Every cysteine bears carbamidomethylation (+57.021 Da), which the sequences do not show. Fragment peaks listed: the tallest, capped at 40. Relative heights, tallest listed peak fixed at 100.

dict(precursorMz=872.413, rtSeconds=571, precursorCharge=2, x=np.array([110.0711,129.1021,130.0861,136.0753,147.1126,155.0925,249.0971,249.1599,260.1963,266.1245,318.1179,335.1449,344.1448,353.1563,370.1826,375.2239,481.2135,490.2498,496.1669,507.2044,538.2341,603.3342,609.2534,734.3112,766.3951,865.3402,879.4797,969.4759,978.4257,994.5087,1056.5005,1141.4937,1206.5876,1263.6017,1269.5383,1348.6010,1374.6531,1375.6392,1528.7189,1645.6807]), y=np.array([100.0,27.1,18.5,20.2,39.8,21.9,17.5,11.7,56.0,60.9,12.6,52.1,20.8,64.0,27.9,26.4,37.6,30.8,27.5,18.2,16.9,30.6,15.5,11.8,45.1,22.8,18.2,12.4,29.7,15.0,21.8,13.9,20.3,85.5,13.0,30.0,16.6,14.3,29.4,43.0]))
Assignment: SQHQGPDDIYLDDLK
How sure: 99%
Close rivals: none found
Mods: none | Intensity explained: 77% | Bond coverage: 12 of 14 | Stretches of unproven order: S1-Q2, P6-D7
Peak annotations: 110.0711: imm(H), 129.1021: y1-H2O, 130.0861: y1-NH3, 136.0753: imm(Y), 147.1126: y1, 260.1963: y2, 266.1245: int. QH, 335.1449: b3-H2O, 344.1448: int. DDI, 353.1563: b3, 375.2239: y3, 481.2135: b4, 490.2498: y4, 507.2044: int. DDIY, 538.2341: b5, 603.3342: y5, 766.3951: y6, 865.3402: b8, 879.4797: y7, 978.4257: b9, 994.5087: y8, 1141.4937: b10, 1206.5876: y10, 1263.6017: y11, 1374.6531: y12-NH3, 1528.7189: y13

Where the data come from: Digested with trypsin. Measured on Orbitrap Fusion Lumos.